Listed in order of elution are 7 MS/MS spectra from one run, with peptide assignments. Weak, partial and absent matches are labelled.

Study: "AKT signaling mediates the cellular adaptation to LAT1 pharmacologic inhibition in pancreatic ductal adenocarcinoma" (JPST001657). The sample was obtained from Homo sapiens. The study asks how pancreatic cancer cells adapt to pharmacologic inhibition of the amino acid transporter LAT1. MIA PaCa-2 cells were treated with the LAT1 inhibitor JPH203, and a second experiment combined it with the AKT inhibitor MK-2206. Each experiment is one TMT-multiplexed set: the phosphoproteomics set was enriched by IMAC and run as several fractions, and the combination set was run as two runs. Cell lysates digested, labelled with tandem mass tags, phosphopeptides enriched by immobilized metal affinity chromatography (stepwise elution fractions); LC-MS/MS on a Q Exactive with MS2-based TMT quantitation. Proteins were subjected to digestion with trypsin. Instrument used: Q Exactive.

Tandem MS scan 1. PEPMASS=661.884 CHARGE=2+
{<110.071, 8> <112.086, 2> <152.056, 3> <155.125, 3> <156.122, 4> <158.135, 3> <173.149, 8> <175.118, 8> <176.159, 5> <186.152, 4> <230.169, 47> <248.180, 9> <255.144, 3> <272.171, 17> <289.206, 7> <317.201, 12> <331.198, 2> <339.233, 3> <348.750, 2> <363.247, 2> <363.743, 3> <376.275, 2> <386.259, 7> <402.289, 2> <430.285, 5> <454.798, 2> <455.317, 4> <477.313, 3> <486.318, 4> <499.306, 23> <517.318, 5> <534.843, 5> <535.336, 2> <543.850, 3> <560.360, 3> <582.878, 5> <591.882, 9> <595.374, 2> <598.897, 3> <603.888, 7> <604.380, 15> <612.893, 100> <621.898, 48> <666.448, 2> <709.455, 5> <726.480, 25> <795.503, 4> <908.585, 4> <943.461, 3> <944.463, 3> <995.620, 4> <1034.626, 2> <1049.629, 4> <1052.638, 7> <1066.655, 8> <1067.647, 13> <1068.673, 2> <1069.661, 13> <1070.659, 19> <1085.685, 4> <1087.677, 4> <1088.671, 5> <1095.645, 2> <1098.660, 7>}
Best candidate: [+229.1629]-SLS[+79.9663]PK[+229.1629]PR (0.98)
Modified residues: a TMT 6/10/11-plex tag on the N-terminus, phosphorylation on S3 and a TMT 6/10/11-plex tag on K5
Monoisotopic mass: 1321.7525 Da
Matched intensity: 50%
Neutral mass: 1321.753 Da
Annotated peaks: y1 175.12 | y2 272.17 | y4 726.48 | y4²⁺ 363.74 | b1 317.20 | b2 430.29 | y2-NH3 255.14 | y4-NH3 709.46 | y5-H3PO4 795.50 | y6-H3PO4 908.59 | y6-H3PO4²⁺ 454.80 | b3-H3PO4 499.31 | b5-H3PO4²⁺ 477.31 | a1 289.21 | a2 402.29 | parent-H3PO4²⁺ 612.89 | internal PK[+229.1629] 455.32 | R-NH3 immonium 112.09 | whole tag 230.17

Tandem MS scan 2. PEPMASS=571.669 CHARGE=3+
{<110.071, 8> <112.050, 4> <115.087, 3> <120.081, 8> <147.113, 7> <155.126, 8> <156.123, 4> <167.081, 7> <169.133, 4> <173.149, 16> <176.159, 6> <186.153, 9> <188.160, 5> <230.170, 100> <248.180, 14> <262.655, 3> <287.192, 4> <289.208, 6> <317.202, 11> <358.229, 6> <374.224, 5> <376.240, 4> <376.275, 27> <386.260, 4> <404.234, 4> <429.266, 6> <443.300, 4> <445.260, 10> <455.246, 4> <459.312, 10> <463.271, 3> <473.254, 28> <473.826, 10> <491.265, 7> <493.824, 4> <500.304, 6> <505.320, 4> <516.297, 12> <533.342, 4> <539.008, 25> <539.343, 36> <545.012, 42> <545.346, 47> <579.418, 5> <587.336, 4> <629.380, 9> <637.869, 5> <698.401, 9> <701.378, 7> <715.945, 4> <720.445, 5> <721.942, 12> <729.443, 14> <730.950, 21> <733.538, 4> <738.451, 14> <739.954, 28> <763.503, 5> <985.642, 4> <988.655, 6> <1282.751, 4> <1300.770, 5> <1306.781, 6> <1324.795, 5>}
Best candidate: [+229.1629]-SSS[+79.9663]PVNVK[+229.1629]K[+229.1629] (0.98)
Modified residues: a TMT 6/10/11-plex tag on the N-terminus, phosphorylation on S3, a TMT 6/10/11-plex tag on K8 and a TMT 6/10/11-plex tag on K9
Monoisotopic mass: 1711.9842 Da
Matched intensity: 36%
Neutral mass: 1711.985 Da
Annotated peaks: y1 376.28 | y2 733.54 | y4²⁺ 473.83 | b1 317.20 | b2 404.23 | b3-H3PO4 473.25 | a1 289.21 | a2 376.24 | parent-H3PO4³⁺ 539.01 | whole tag 230.17 | parent-H3PO4³⁺+i 539.34

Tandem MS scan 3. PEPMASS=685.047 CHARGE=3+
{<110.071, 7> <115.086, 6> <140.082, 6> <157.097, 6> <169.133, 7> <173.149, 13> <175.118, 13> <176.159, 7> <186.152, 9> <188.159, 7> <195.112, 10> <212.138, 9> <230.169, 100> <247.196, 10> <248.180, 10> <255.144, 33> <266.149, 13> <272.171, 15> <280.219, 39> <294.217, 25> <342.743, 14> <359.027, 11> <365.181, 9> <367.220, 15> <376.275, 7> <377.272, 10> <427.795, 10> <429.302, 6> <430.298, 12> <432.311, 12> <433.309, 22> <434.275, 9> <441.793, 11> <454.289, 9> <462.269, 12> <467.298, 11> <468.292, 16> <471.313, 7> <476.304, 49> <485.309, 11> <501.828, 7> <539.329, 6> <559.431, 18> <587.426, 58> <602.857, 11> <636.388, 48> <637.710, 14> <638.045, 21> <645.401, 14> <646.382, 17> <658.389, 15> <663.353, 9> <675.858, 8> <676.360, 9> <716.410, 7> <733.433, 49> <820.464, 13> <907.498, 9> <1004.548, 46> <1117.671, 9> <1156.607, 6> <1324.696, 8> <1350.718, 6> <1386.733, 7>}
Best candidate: [+229.1629]-K[+229.1629]PPTS[+79.9663]PSSPPAPVPR (0.98)
Modified residues: a TMT 6/10/11-plex tag on the N-terminus, a TMT 6/10/11-plex tag on K1 and phosphorylation on S5
Monoisotopic mass: 2052.1175 Da
Matched intensity: 52%
Neutral mass: 2052.119 Da
Annotated peaks: y1 175.12 | y2 272.17 | y4 468.29 | y5 539.33 | y7 733.43 | y7²⁺ 367.22 | y8 820.46 | y9 907.50 | y10 1004.55 | b1 587.43 | b1²⁺ 294.22 | b2²⁺ 342.74 | b4²⁺ 441.79 | y2-NH3 255.14 | y7-NH3 716.41 | b5-H3PO4²⁺ 476.30 | a1 559.43 | internal PP 195.11 | internal PPA 266.15 | internal PPAPV 462.27 | whole tag 230.17

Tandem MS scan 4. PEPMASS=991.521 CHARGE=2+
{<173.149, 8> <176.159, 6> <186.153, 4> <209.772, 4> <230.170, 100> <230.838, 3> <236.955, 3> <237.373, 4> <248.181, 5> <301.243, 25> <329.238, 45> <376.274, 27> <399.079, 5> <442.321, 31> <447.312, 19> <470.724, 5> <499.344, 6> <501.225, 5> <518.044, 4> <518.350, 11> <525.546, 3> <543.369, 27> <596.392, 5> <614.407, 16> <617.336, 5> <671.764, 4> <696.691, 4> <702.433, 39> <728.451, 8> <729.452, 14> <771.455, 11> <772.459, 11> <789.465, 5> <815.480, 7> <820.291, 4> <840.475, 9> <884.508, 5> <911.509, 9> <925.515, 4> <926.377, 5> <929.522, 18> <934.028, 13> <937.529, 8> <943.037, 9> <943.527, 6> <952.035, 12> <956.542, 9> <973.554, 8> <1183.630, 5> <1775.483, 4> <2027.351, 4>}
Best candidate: [+229.1629]-VLTANSNPS[+79.9663]SPSAAK[+229.1629] (0.60) / [+229.1629]-VLTANSNPSS[+79.9663]PSAAK[+229.1629] (0.35)
Neutral mass: 1981.027 Da
Annotated peaks for the first candidate: y1 376.27 | y2 447.31 | y3 518.35 | y5 702.43 | y6 789.47 | b1 329.24 | b2 442.32 | b3 543.37 | b4 614.41 | b5 728.45 | b6 815.48 | b7 929.52 | y6-H2O 771.46 | b4-H2O 596.39 | b7-H2O 911.51 | a1 301.24 | whole tag 230.17

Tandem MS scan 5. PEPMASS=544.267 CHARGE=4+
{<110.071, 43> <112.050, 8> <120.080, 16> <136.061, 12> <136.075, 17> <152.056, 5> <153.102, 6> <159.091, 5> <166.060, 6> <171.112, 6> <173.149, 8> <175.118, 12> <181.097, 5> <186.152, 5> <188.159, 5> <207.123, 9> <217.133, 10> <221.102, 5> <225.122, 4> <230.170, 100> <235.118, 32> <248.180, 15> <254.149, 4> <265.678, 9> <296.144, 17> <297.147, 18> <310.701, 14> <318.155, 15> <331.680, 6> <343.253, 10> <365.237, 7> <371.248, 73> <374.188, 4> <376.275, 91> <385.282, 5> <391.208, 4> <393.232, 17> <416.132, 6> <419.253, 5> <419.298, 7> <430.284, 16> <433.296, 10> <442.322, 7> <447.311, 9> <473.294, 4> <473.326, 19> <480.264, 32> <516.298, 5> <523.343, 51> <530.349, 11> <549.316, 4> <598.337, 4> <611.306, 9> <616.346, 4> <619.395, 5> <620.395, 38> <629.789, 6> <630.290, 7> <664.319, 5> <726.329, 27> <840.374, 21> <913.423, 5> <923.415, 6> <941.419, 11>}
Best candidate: [+229.1629]-YSMDNTPHT[+79.9663]PTPFK[+229.1629] (0.75) / [+229.1629]-YSMDNTPHTPT[+79.9663]PFK[+229.1629] (0.10) / [+229.1629]-YSMDNT[+79.9663]PHTPTPFK[+229.1629] (0.10)
Neutral mass: 2173.039 Da
Annotated peaks for the first candidate: y1 376.28 | y2 523.34 | y3 620.40 | y3²⁺ 310.70 | b1 393.23 | b2 480.26 | b3 611.31 | b4 726.33 | b5 840.37 | b6 941.42 | b6-H2O 923.42 | b9-H3PO4²⁺ 629.79 | a1 365.24 | a6 913.42 | internal PH-CO 207.12 | internal PH 235.12 | internal PHT[+79.9663] 416.13 | H immonium 110.07 | F immonium 120.08 | Y immonium 136.08 | whole tag 230.17 | b9-H3PO4²⁺+i 630.29

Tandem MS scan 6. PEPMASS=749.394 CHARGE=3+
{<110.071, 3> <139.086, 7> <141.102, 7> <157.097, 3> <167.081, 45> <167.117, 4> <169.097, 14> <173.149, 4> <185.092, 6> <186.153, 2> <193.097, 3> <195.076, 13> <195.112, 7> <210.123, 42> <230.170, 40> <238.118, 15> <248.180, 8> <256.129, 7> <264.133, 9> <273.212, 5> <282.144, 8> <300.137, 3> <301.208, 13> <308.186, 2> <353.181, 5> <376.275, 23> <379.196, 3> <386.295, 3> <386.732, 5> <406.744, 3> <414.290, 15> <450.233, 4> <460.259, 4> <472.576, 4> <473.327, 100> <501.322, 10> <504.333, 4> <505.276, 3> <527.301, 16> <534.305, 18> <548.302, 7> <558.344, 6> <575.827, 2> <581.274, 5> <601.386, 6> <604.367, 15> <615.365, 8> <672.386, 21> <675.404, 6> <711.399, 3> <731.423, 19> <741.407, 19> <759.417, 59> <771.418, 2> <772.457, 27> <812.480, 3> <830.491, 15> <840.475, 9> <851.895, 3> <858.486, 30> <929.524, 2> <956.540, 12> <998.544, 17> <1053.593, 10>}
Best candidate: [+229.1629]-ALSGGGSVAS[+79.9663]PPPSPAMPK[+229.1629] (0.99)
Modified residues: a TMT 6/10/11-plex tag on the N-terminus, phosphorylation on S10 and a TMT 6/10/11-plex tag on K19
Monoisotopic mass: 2245.1584 Da
Matched intensity: 82%
Neutral mass: 2245.160 Da
Annotated peaks: y1 376.28 | y2 473.33 | y3 604.37 | y4 675.40 | y5 772.46 | y5²⁺ 386.73 | y7 956.54 | y8 1053.59 | y8²⁺ 527.30 | y9²⁺ 575.83 | b1 301.21 | b2 414.29 | b3 501.32 | b4 558.34 | b5 615.37 | b6 672.39 | b7 759.42 | b8 858.49 | b9 929.52 | b7-H2O 741.41 | b8-H2O 840.48 | b10-H3PO4 998.54 | a1 273.21 | a2 386.30 | a7 731.42 | a8 830.49 | internal PA-CO 141.10 | internal PS-CO 157.10 | internal PS-H2O 167.08 | internal PP-CO 167.12 | internal PA 169.10 | internal PS 185.09 | internal PP 195.11 | internal SPA-H2O 238.12 | internal SPA 256.13 | internal PPS-H2O 264.13 | internal PPS 282.14 | internal PAM 300.14 | internal PSPA 353.18 | internal PPPS 379.20 | internal PPSPA 450.23 | internal PPSPAM 581.27 | whole tag 230.17

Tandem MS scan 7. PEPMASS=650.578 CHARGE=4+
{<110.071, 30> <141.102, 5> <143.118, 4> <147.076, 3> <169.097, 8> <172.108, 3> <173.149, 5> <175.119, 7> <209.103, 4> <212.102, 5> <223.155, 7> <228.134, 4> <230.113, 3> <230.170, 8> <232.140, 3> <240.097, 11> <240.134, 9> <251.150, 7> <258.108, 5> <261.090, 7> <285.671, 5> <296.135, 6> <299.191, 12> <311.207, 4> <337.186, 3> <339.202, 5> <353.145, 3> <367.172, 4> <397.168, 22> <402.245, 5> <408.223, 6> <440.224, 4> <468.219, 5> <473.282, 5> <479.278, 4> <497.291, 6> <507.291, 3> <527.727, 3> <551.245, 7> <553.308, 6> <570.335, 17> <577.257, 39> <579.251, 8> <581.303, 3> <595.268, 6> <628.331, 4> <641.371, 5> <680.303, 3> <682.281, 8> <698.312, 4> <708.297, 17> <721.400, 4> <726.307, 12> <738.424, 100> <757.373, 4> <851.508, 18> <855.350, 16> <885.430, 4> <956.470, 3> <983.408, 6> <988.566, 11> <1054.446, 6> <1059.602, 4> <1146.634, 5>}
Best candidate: [+229.1629]-S[+79.9663]PTMEQAVQTASAHLPAPAAVGR (0.99)
Modified residues: a TMT 6/10/11-plex tag on the N-terminus and phosphorylation on S1
Monoisotopic mass: 2598.2828 Da
Matched intensity: 86%
Neutral mass: 2598.283 Da
Annotated peaks: y1 175.12 | y2 232.14 | y4 402.25 | y5 473.28 | y6 570.34 | y6²⁺ 285.67 | y7 641.37 | y8 738.42 | y9 851.51 | y10 988.57 | y11 1059.60 | y12 1146.63 | b1 397.17 | b3 595.27 | b4 726.31 | b5 855.35 | b6 983.41 | b7 1054.45 | y6-NH3 553.31 | y8-NH3 721.40 | b3-H3PO4 497.29 | b3-H2O 577.26 | b4-H3PO4 628.33 | b4-H2O 708.30 | b5-H3PO4 757.37 | b6-H3PO4 885.43 | b7-H3PO4 956.47 | a4 698.31 | internal PA-CO 141.10 | internal PA 169.10 | internal AH 209.10 | internal QT-H2O 212.10 | internal HL-CO 223.16 | internal VQ 228.13 | internal QT 230.11 | internal EQ-H2O 240.10 | internal APA 240.13 | internal HL 251.15 | internal EQ 258.11 | internal ME 261.09 | internal SAH 296.14 | internal PAPA 337.19 | internal PAAV 339.20 | internal ASAH 367.17 | internal PAPAA 408.22 | internal PAPAAV 507.29 | H immonium 110.07 | whole tag 230.17